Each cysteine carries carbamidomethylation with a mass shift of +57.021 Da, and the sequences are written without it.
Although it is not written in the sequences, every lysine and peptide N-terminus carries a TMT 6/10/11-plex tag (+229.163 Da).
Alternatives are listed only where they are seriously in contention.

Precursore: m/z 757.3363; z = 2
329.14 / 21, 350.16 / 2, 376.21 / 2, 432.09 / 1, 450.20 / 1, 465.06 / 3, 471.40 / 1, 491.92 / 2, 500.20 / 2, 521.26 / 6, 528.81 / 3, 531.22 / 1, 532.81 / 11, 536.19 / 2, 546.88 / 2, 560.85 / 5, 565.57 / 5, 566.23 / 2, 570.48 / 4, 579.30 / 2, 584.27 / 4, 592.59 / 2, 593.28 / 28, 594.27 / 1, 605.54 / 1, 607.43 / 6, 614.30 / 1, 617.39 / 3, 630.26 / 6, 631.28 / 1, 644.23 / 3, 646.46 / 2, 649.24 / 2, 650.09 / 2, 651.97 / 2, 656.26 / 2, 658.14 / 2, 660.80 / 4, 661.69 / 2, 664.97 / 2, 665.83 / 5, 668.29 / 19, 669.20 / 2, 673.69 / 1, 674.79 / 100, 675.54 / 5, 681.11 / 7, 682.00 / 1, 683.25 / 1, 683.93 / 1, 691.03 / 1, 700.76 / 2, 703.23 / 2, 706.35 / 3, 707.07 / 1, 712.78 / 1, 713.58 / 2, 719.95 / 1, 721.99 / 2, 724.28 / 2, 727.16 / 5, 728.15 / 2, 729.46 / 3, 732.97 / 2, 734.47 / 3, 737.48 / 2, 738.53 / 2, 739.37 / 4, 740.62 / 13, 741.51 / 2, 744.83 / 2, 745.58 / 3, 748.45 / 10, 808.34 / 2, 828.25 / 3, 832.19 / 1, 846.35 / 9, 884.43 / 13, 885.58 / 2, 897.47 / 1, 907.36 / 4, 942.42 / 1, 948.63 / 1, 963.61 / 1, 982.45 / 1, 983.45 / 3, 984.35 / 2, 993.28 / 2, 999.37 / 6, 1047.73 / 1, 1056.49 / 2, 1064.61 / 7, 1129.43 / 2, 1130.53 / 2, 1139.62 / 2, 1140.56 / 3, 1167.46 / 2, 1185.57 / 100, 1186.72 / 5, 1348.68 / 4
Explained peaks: b9 1185.57; y2 329.14; b4 668.29; b6 884.43; precursor-H2O(2+) 748.45; y7 846.35; b3 521.26; b7 999.37; y5 630.26; b9 iso1 1186.72; b10 1348.68; y7-H2O 828.25; y8 993.28; b4 iso1 669.20; b9-H2O 1167.46; b5-H2O 737.48; b6 iso1 885.58; y5 iso1 631.28
Candidate sequences:
#1 GYAFSEDGEYF | 99%
Modifications: only the fixed ones
Chemical formula: C68[13C]4H93N12[15N]O23
Error: -2.1 ppm
Matched intensity: 39%
Cleavages seen: 6 of 10
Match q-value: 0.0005
Protein's organism: Rattus norvegicus
Termini: one end was not made by the enzyme
Order not fixed by the main ion series: G1-A3, S5-E6, G8-E9

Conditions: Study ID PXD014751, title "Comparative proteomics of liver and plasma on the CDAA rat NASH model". Species of origin: Rattus norvegicus. Conditions of this sample: strain: Han Wistar (RjHan:WI); time: 12 weeks on diet; diet: CDAA and CSAA animals mixed in one TMT plex. The digesting enzyme was trypsin. The instrument was Orbitrap Fusion Lumos, and the fragmentation method was CID. MS2 resolution: low (0.5 m/z tolerance).